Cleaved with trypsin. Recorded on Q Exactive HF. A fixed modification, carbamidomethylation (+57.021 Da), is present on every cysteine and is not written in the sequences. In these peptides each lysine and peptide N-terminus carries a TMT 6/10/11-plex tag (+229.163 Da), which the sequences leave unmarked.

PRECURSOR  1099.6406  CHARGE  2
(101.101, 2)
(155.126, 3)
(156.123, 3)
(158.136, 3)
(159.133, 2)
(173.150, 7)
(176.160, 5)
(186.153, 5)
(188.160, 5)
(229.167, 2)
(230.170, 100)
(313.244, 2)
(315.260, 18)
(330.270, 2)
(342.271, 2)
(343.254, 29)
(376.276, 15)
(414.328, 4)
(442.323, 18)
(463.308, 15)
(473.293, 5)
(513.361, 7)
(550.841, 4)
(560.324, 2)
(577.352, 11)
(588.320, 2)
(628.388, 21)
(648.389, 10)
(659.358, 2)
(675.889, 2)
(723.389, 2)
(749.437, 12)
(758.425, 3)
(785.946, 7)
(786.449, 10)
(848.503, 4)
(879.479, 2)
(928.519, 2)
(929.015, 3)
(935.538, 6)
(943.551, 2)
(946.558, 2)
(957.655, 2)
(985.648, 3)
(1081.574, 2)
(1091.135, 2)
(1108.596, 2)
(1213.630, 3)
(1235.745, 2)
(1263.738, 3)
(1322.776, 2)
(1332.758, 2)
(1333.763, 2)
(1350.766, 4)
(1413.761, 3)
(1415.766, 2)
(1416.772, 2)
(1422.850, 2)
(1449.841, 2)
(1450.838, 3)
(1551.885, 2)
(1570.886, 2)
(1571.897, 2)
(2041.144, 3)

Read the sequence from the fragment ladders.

The precursor is at m/z 1099.6406, its charge is 2+, and its neutral mass is 2197.267 Da.

Start at 19.018 (water plus a proton) and follow the y series from the C-terminus:
y1 376.276: +357.258 = K(+229.16)
y2 463.308: +87.032 = S
y3 577.352: +114.044 = N
y4 648.389: +71.037 = A
y5 749.437: +101.048 = T
y6 848.503: +99.066 = V
y7 935.538: +87.035 = S
y9 1213.630: +278.092 = a mass that would fit D + Y, or F + M, or M + M(+15.99)
y10 1570.886: +357.256 = K(+229.16)
The whole peptide (MH+) lies 627.39 above the last y ion, matching an unread stretch

From the N-terminus, the b series, with one proton (1.007) as its origin:
b1 343.254: +342.247 = L/I with the terminal +229.16
b2 442.323: +99.069 = V
b3 513.361: +71.038 = A
b4 628.388: +115.027 = D
b5 985.648: +357.260 = K(+229.16)
b7 1263.738: +278.090 = a mass that would fit D + Y, or F + M, or M + M(+15.99)
b8 1350.766: +87.028 = S
b9 1449.841: +99.075 = V

From these steps alone: LVADK(278.090 Da)SVTANSK. L = Leu or Ile.

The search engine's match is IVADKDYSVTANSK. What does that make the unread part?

- DY: calculated 278.090, observed 278.090
Whole peptide: calculated 2197.256 Da, measured 2197.267.

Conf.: 99%
Interpreted peaks: 230.170 -> tag ion | 315.260 -> a1 | 343.254 -> b1 | 376.276 -> y1 | 414.328 -> a2 | 442.323 -> b2 | 463.308 -> y2 | 473.293 -> DK internal | 513.361 -> b3 | 560.324 -> y3-17 | 577.352 -> y3 | 588.320 -> DKD internal | 628.388 -> b4 | 648.389 -> y4 | 659.358 -> ADKD internal | 675.889 -> b8^2 | 723.389 -> KDYS internal | 749.437 -> y5 | 785.946 -> y10^2 | 786.449 -> y10^2 M+1 | 848.503 -> y6 | 928.519 -> y13^2 | 929.015 -> y13^2 M+1 | 935.538 -> y7 | 957.655 -> a5 | 985.648 -> b5 | 1081.574 -> y8-17 | 1213.630 -> y9 | 1235.745 -> a7 | 1263.738 -> b7 | 1322.776 -> a8 | 1332.758 -> b8-18 | 1333.763 -> b8-18 M+1 | 1350.766 -> b8 | 1449.841 -> b9 | 1450.838 -> b9 M+1 | 1570.886 -> y10 | 1571.897 -> y10 M+1